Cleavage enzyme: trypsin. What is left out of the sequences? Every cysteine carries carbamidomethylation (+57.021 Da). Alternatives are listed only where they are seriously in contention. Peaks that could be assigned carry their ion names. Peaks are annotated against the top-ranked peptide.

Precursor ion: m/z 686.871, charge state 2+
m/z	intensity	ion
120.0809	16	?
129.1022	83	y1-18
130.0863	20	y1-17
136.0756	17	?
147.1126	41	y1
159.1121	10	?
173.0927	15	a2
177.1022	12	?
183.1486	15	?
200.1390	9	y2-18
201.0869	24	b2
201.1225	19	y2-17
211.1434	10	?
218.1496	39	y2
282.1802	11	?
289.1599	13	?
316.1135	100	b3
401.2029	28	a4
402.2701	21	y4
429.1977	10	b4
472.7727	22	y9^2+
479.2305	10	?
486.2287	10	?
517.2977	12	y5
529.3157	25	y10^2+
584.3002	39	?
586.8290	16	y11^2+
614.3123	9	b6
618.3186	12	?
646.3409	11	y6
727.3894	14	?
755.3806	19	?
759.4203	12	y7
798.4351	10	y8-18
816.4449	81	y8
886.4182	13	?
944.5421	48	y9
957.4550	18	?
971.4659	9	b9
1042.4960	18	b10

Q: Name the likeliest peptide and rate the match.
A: AEDIKGIEDALAK 0.99

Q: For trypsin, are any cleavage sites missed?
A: Missed cleavage count: 1; located after K5.

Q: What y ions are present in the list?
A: y1, y2, y4, y5, y6, y7, y8, y9, y10 and y11.

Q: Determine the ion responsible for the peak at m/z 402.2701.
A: m/z 402.2701 is y4: the last 4 residues (ALAK), charge 1+.